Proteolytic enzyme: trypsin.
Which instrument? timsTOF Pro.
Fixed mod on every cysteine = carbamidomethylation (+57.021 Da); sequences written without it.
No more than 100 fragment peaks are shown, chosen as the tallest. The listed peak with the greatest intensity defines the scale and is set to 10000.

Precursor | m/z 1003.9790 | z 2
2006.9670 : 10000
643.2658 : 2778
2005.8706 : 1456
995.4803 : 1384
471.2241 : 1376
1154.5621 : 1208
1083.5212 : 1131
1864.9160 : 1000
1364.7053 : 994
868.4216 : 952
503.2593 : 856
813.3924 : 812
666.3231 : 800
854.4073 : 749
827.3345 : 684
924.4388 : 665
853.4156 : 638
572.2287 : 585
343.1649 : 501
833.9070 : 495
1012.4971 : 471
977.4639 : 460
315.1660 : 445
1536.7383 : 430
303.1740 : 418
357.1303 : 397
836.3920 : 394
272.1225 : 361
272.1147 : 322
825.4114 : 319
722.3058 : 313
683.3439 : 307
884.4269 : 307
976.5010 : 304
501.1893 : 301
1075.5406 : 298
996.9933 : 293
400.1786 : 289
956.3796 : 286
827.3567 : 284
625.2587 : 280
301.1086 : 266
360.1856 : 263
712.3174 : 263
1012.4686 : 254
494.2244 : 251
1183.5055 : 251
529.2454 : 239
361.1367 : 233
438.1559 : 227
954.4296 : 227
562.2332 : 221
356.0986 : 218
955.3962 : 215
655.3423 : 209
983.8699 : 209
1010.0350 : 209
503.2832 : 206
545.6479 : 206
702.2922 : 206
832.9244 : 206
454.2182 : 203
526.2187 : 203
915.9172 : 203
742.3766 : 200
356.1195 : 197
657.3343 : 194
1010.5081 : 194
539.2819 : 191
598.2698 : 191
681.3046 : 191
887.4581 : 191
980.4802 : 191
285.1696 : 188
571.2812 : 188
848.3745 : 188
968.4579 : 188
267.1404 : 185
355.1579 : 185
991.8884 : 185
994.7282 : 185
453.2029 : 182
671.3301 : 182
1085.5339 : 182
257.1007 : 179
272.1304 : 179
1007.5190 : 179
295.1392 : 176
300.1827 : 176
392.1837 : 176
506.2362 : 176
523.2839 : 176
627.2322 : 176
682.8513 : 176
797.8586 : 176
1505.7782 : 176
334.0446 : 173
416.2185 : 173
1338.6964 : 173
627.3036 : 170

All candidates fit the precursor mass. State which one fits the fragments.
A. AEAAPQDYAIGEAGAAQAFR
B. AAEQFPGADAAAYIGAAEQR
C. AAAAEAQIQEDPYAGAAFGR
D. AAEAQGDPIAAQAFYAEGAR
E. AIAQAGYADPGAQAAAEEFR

The answer is D. Compare the matched b and y ions: 5 for A, 7 for B, 2 for C, 21 for D and 1 for E.

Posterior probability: 0.99
Fragment ions: p 2006.9670, b7 643.2658, b11 995.4803, b5 471.2241, y11 1154.5621, y10 1083.5212, y18 1864.9160, y13 1364.7053, y17^2 868.4216, y5 503.2593, y7 813.3924, y6 666.3231, b10 924.4388, b9 853.4156, b4 343.1649, y9 1012.4971, b11-H2O 977.4639, a4 315.1660, y15 1536.7383, y3 303.1740, b9-NH3 836.3920, b3 272.1225, a9 825.4114, b8-H2O 722.3058, y8 884.4269, b7-H2O 625.2587, y3-H2O 285.1696, y19^2 968.4579, b5-H2O 453.2029, y13^2 682.8513
Further peaks fit a co-eluting peptide: FFTQSDVEVQDNYMER, charge 2, m/z 1004.44; its peaks: y4 598.2698, y6 827.3345, y7 955.3962, y9 1183.5055